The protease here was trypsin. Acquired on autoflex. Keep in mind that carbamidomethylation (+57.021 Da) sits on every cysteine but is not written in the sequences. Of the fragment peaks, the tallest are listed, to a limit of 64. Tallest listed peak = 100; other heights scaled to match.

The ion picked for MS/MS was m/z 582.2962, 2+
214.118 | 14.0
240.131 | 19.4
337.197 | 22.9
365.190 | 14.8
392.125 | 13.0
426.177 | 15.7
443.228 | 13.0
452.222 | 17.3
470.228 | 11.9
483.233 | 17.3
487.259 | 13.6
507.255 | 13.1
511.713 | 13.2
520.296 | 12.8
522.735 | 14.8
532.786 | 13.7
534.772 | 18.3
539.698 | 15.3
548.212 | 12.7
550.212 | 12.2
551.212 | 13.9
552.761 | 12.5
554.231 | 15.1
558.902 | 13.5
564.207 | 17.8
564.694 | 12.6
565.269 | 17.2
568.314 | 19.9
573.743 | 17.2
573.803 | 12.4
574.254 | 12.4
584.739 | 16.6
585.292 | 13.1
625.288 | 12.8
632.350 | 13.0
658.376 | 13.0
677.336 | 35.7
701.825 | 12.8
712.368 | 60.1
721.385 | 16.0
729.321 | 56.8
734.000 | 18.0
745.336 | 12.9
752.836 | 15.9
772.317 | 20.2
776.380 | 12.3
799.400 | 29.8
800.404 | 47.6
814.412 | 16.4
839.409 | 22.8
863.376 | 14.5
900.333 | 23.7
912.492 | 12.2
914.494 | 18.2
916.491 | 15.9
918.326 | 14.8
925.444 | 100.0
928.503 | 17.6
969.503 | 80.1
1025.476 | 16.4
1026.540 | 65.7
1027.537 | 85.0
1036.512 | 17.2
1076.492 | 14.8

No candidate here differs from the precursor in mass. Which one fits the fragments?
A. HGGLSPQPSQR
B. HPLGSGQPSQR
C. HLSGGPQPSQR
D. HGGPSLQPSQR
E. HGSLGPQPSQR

Candidate A: HGGLSPQPSQR.

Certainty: 0.99
Peak annotations:
a4: 337.20
b4: 365.19
b5: 452.22
y4-NH3: 470.23
y4: 487.26
b7: 677.34
y6: 712.37
y7: 799.40
y8: 912.49
y9: 969.50
y10: 1026.54